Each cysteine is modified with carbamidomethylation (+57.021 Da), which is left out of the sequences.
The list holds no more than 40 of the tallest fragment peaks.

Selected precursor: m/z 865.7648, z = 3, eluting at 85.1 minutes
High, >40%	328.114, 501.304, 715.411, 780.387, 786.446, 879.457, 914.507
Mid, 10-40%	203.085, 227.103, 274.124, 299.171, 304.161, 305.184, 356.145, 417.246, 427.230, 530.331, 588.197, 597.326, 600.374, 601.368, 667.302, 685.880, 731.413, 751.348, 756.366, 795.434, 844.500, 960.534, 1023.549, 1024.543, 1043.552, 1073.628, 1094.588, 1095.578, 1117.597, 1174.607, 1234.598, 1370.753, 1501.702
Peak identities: 304.161 y2, 417.246 y3, 530.331 y4, 601.368 y5, 715.411 y6, 786.446 y7, 914.507 y8, 1043.552 y9, 1501.702 y13, 751.348 y13^2, 299.171 b3, 427.230 b4, 795.434 b8, 1023.549 b10, 1094.588 b11, 328.114 PDD internal, 588.197 PDDME internal, 597.326 PLSALD internal
Best hit: LGQQPLSALDAPDDMEQANALIER, 99%
Formula: C109H179N31O40S; Monoisotopic mass: 2594.2646 Da; Error: +3.1 ppm; Share of listed intensity explained: 45%; Bonds covered: 13 of 23; Species: Myxococcus xanthus; Measured neutral mass: 2594.273 Da; Residues whose order the peaks leave open: L1-Q3, P5-A8, L9-D10, P12-M15, E23-R24

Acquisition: The sample originates from Myxococcus xanthus DK 1622. Sample conditions: strain: DK1622 derivative. Digestion was done with trypsin. Run on Q Exactive.